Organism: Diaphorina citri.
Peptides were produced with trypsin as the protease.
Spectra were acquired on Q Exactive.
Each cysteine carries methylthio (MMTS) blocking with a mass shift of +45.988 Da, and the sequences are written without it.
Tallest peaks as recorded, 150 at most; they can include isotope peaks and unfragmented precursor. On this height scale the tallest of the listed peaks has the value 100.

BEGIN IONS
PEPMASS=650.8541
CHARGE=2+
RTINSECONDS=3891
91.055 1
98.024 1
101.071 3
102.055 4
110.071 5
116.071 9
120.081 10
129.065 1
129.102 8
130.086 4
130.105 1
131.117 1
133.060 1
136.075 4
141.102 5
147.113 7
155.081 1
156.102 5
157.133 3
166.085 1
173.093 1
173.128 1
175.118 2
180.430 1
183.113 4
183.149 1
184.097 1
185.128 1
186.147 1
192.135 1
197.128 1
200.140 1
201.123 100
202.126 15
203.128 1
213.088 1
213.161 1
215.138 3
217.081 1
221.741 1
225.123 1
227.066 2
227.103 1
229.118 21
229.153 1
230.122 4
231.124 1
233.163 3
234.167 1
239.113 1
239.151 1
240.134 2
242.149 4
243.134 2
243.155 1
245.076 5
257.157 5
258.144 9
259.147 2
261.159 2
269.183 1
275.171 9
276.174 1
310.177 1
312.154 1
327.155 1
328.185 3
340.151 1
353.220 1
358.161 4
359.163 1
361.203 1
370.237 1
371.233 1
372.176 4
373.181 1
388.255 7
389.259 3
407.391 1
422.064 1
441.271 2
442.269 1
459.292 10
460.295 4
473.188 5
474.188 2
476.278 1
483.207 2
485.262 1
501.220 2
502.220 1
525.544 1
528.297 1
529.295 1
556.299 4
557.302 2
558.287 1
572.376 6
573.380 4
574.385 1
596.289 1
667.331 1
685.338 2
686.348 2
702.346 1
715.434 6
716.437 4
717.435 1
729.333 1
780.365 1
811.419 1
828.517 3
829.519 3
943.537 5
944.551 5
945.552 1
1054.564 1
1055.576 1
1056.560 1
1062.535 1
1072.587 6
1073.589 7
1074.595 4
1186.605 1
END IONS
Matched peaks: 147.113 y(1) | 275.171 y(2) | 388.255 y(3) | 459.292 y(4) | 572.376 y(5) | 715.434 y(6) | 828.517 y(7) | 943.537 y(8) | 1072.587 y(9) | 229.118 b(2) | 358.161 b(3) | 473.188 b(4) | 729.333 b(6) | 129.102 y(1)-H2O | 130.086 y(1)-NH3 | 258.144 y(2)-NH3 | 340.151 b(3)-H2O | 201.123 a(2) | 157.133 int(LA-CO) | 185.128 int(LA) | 215.138 int(IE-CO) | 217.081 int(ED-CO) | 225.123 int(IE-H2O) | 227.066 int(ED-H2O) | 242.149 int(IQ) | 243.134 int(IE) | 245.076 int(ED) | 310.177 int(E(me)LA-H2O) | 328.185 int(E(me)LA) | 372.176 int(DLE(me)) | 441.271 int(LE(me)LA) | 485.262 int(DLE(me)L) | 501.220 int(EDLE(me)) | 101.071 Imm-Q | 102.055 Imm-E | 130.105 y(1)-H2O iso1 | 202.126 a(2) iso1 | 203.128 a(2) iso2 | 230.122 b(2) iso1 | 231.124 b(2) iso2 | 259.147 y(2)-NH3 iso1 | 276.174 y(2) iso1 | 359.163 b(3) iso1 | 373.181 int(DLE(me)) iso1 | 389.259 y(3) iso1 | 460.295 y(4) iso1 | 474.188 b(4) iso1 | 502.220 int(EDLE(me)) iso1 | 573.380 y(5) iso1 | 574.385 y(5) iso2 | 716.437 y(6) iso1 | 717.435 y(6) iso2 | 829.519 y(7) iso1 | 1073.589 y(9) iso1 | 1074.595 y(9) iso2
Ranked matches:
1) DIEDLE(me)LAIQK - 0.90
Elemental formula: C57H97N13O21; Monoisotopic mass: 1299.6922 Da; Precursor error: +1.1 ppm; Explained intensity: 73%; Cleavages seen: 9 of 10; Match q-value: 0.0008; Observed mass: 1299.694 Da; Stretches of unproven order: D1-I2